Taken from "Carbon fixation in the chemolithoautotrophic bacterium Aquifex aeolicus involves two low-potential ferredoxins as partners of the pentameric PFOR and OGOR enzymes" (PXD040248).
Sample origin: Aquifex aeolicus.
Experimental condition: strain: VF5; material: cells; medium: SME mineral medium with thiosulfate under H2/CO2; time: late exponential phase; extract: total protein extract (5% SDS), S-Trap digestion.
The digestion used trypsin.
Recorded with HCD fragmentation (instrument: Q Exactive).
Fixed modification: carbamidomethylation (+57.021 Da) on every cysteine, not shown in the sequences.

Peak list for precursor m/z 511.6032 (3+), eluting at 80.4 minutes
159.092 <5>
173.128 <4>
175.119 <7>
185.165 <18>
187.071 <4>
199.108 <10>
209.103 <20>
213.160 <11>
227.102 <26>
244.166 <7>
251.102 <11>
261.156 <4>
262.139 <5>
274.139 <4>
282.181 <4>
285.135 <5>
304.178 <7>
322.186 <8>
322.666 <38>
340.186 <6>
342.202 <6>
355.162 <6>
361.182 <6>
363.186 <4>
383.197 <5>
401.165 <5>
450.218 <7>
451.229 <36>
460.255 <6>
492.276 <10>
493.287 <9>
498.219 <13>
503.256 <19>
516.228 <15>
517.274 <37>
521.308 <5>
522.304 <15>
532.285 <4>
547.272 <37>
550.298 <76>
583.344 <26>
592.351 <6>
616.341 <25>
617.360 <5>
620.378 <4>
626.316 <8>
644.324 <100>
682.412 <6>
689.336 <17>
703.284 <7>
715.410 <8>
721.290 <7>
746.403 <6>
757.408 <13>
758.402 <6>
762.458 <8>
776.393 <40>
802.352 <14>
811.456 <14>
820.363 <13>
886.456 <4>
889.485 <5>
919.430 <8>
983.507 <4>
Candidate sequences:
* HALEVPELPPSTDK: secure, 99%
Elemental formula: C68H109N17O23; Monoisotopic mass: 1531.7882 Da; Mass error: -0.3 ppm; Intensity explained: 57%; Bonds covered: 11 of 13; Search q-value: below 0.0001; Protein: Cytochrome c peroxidase (cpx, O66533); Protein positions: 336-349; Organism: Aquifex aeolicus; Neutral mass: 1531.788 Da
Ions assigned:
159.092 <5> unassigned
173.128 <4> unassigned
175.119 <7> unassigned
185.165 <18> unassigned
187.071 <4> unassigned
199.108 <10> PE-CO internal
209.103 <20> b2
213.160 <11> unassigned
227.102 <26> PE internal
244.166 <7> unassigned
251.102 <11> unassigned
261.156 <4> unassigned
262.139 <5> y2
274.139 <4> y5^2+
282.181 <4> unassigned
285.135 <5> unassigned
304.178 <7> b3-H2O
322.186 <8> b3
322.666 <38> y6^2+
340.186 <6> PEL internal
342.202 <6> LEV internal
355.162 <6> unassigned
361.182 <6> unassigned
363.186 <4> y3
383.197 <5> unassigned
401.165 <5> PSTD internal
450.218 <7> y4
451.229 <36> b4
460.255 <6> unassigned
492.276 <10> unassigned
493.287 <9> unassigned
498.219 <13> PPSTD internal
503.256 <19> unassigned
516.228 <15> unassigned
517.274 <37> unassigned
521.308 <5> unassigned
522.304 <15> a5
532.285 <4> b5-H2O
547.272 <37> y5
550.298 <76> b5
583.344 <26> unassigned
592.351 <6> unassigned
616.341 <25> unassigned
617.360 <5> unassigned
620.378 <4> unassigned
626.316 <8> y6-H2O
644.324 <100> y6
682.412 <6> unassigned
689.336 <17> unassigned
703.284 <7> unassigned
715.410 <8> unassigned
721.290 <7> unassigned
746.403 <6> unassigned
757.408 <13> y7
758.402 <6> unassigned
762.458 <8> unassigned
776.393 <40> b7
802.352 <14> unassigned
811.456 <14> unassigned
820.363 <13> unassigned
886.456 <4> y8
889.485 <5> b8
919.430 <8> unassigned
983.507 <4> y9